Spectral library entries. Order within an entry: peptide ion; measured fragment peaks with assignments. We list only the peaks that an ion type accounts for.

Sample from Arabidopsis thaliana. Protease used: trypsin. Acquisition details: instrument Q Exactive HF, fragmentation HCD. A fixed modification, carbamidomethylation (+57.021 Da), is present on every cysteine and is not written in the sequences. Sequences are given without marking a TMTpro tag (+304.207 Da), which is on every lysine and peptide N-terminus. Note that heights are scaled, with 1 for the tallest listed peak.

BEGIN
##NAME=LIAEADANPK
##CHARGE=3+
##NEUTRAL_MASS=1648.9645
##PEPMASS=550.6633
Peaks
548.37 / 1.00 = y2
602.42 / 0.94 = b3
731.46 / 0.89 = b4
418.30 / 0.80 = b1
531.38 / 0.78 = b2
451.32 / 0.76 = y1
102.06 / 0.41 = imm. E
274.69 / 0.40 = y2 2+
305.21 / 0.34 = whole tag
917.53 / 0.25 = b6
201.09 / 0.23 = internal AE
390.30 / 0.19 = a1
187.07 / 0.10 = internal AD
159.08 / 0.10 = internal AD-CO
703.47 / 0.09 = a4
END
Reliability: 0.99

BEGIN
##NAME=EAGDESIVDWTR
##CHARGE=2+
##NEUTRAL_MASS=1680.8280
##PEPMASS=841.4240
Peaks
462.25 / 1.00 = y3
175.12 / 0.42 = y1
1005.50 / 0.31 = y8
434.26 / 0.20 = b1
1248.58 / 0.14 = y11
677.34 / 0.12 = b4
1220.60 / 0.12 = b9
893.41 / 0.12 = b6
305.21 / 0.12 = whole tag
876.46 / 0.11 = y7
159.09 / 0.11 = imm. W
259.14 / 0.09 = y2-NH3
158.09 / 0.08 = y1-NH3
505.29 / 0.08 = b2
END
Reliability: 0.99